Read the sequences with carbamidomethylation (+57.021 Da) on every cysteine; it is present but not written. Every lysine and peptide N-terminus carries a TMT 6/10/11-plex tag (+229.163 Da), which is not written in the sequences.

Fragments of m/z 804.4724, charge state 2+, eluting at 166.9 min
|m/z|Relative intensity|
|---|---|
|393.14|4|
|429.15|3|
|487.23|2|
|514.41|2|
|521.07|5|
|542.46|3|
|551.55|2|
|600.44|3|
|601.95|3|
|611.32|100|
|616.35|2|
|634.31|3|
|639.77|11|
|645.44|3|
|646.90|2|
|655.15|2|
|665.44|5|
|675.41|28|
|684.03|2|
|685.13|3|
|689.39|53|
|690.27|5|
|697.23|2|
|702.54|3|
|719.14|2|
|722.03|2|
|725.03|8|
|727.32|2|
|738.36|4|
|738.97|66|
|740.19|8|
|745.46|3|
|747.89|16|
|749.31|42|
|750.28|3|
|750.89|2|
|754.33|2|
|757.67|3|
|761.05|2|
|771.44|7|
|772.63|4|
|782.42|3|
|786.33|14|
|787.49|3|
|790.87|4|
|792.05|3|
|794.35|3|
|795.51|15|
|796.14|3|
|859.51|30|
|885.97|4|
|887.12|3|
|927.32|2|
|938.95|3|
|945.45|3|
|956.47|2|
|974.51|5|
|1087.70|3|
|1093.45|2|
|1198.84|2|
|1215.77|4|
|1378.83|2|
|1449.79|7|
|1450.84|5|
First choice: YQLDKDGVVL
Reliability: very strong
Could also be: none found
Mods: only the fixed ones
Monoisotopic mass: 1606.9336 Da
Precursor mass error: -2.1 ppm
Backbone bonds with an ion: 8 of 9
Species: Rattus norvegicus
Precursor neutral mass: 1606.930 Da
Cleavage: one end was not made by the enzyme
Assignments: 393.14: b1, 611.32: b6 2+, 616.35: b3-H2O, 634.31: b3, 639.77: b7 2+, 689.39: b8 2+, 738.97: b9 2+, 749.31: b4, 750.28: b4 iso1, 795.51: precursor-H2O 2+, 859.51: y6, 956.47: y7-H2O, 974.51: y7, 1087.70: y8, 1215.77: y9

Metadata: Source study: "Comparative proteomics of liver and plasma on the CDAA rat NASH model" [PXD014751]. Taxonomy: Rattus norvegicus. Experimental condition: strain: Han Wistar (RjHan:WI); time: 12 weeks on diet; diet: CDAA and CSAA animals mixed in one TMT plex. Protease: trypsin. MS instrument: Orbitrap Fusion Lumos | fragmentation: CID. The fragment scans are low resolution (about ±0.5 m/z).